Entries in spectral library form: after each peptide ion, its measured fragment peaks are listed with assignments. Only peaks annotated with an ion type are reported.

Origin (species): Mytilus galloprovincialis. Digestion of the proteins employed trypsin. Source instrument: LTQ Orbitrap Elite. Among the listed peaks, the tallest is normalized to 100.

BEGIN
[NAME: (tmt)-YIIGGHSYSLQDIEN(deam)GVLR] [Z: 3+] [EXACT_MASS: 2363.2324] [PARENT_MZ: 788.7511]
mz	RelativeIntensity	assignment
110.071	93	imm H
136.076	16	imm Y
175.119	26	y1
201.124	9	int(SL)
230.170	44	whole tag
244.093	6	int(QD)
271.176	7	y2-NH3
272.124	5	int(N(deam)GV)
393.233	19	b1
444.293	57	y4
470.267	9	b7-H2O++
506.316	29	b2
559.319	25	y5
619.401	16	b3
676.425	27	b4
688.363	8	y6
705.449	10	a5
733.444	100	b5
801.445	15	y7
916.469	9	y8
1027.502	6	y9-NH3
1044.528	5	y9
1244.645	13	y11
END
How sure: 0.99

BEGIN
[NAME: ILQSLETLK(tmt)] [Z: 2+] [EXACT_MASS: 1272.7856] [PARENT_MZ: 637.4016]
mz	RelativeIntensity	assignment
101.071	40	imm Q
102.055	4	imm E
173.128	18	int(SL-CO)
188.103	10	int(QS-CO)
198.087	33	int(QS-H2O)
199.181	67	a2
201.123	15	int(SL)
213.087	5	int(ET-H2O)
216.098	21	int(QS)
225.123	7	int(LE-H2O)
227.175	33	b2
230.170	52	whole tag
231.098	4	int(ET)
242.150	25	int(LQ)
243.134	9	int(LE)
311.171	33	int(LQS-H2O)
312.156	9	int(SLE-H2O)
329.181	18	int(LQS)
330.166	5	int(SLE)
355.234	9	b3
376.276	100	y1
424.255	7	b4-H2O
489.360	58	y2
590.408	87	y3
701.439	28	y4-H2O
719.450	78	y4
832.531	26	y5
901.555	6	y6-H2O
919.567	54	y6
1029.606	3	y7-H2O
1030.601	9	y7-NH3
1047.628	12	y7
END
How sure: 0.99